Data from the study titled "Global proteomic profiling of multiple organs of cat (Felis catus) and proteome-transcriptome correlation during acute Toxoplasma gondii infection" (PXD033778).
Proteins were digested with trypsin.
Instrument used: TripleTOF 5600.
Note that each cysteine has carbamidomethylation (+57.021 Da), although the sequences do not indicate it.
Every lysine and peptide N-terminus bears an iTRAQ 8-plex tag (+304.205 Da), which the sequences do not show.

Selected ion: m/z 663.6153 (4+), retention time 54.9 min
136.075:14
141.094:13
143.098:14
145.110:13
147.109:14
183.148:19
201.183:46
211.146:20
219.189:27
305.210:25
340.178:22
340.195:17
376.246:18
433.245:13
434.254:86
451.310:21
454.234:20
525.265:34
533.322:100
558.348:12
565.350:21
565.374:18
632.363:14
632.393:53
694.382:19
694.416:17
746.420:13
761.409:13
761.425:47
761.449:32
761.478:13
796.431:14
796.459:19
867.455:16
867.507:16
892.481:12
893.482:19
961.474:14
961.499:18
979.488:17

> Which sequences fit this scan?
EVVEMSPLENAIEVLENK (confident)

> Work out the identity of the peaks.
y1 +K 451.310; y2 +N 565.350; y3 +E 694.416; b1 +E 434.254; b2 +V 533.322; b3 +V 632.393; b4 +E 761.425; b5 +M 892.481; b6 +S 979.488; b6-H2O 961.499; internal PLENA 525.265; cleaved tag 305.210

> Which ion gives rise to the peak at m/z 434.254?
m/z 434.254, ion b1, the first residue (E), charge 1+.

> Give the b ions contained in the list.
b1, b2, b3, b4, b5 and b6.

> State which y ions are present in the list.
y1, y2 and y3.

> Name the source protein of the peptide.
Dedicator of cytokinesis 4 (DOCK4, A0ABI7WHF7), residues 1479 to 1496.